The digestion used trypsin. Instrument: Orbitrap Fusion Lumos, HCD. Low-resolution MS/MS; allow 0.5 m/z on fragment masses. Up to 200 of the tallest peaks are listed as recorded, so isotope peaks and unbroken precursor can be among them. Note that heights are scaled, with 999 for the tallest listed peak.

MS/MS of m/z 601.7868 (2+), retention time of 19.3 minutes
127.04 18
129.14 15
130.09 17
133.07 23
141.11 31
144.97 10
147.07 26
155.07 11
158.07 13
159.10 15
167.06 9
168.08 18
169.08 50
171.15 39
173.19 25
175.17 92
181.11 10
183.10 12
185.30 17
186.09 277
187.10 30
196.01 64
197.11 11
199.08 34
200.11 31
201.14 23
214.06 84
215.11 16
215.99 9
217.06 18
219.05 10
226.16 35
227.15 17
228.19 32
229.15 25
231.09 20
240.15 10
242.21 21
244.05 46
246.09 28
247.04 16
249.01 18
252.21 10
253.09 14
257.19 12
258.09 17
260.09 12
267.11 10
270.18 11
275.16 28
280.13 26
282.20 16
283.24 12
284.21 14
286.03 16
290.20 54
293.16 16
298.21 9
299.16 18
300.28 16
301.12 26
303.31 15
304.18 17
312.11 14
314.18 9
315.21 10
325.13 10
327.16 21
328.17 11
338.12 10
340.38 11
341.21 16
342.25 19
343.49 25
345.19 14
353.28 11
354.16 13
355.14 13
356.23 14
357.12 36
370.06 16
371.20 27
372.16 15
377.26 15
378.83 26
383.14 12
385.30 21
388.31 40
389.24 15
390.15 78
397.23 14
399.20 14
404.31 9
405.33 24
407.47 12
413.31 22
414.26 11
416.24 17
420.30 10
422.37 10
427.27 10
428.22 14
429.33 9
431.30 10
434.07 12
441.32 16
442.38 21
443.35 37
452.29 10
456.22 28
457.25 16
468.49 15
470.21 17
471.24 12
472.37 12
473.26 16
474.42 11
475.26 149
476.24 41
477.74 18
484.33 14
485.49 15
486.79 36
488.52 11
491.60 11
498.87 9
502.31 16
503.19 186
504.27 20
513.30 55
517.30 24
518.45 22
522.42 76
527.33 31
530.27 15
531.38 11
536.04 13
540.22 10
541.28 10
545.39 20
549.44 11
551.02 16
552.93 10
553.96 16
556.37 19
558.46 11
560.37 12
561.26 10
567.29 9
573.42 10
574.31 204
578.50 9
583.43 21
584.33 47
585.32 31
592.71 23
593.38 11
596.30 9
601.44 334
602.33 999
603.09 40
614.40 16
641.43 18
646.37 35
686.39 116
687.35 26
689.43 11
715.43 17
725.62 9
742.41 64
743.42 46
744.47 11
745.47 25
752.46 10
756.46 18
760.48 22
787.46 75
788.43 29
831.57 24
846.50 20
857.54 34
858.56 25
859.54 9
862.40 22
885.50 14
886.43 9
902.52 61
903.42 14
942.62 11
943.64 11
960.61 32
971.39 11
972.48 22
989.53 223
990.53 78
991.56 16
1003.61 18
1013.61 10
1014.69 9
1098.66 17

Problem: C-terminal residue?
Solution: R (arginine).

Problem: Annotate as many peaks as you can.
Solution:
175.17,y1
290.20,y2
405.33,y3
686.39,y6
787.46,y7
902.52,y8
989.53,y9
214.06,b2
301.12,b3
416.24,b4
517.30,b5
614.40,b6
284.21,b3-NH3
399.20,b4-NH3
596.30,b6-H2O
186.09,a2
592.71,precursor-H2O++
687.35,y6 isotope
788.43,y7 isotope
903.42,y8 isotope
990.53,y9 isotope

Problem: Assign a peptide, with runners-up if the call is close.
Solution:
1. NVSDTPAIDDR - firm, 99%

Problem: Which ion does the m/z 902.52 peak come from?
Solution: m/z 902.52 is labelled y8, which refers to the last 8 residues (DTPAIDDR), charge 1+.

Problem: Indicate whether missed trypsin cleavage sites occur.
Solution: Zero.

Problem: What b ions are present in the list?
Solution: b2, b3, b4, b5 and b6.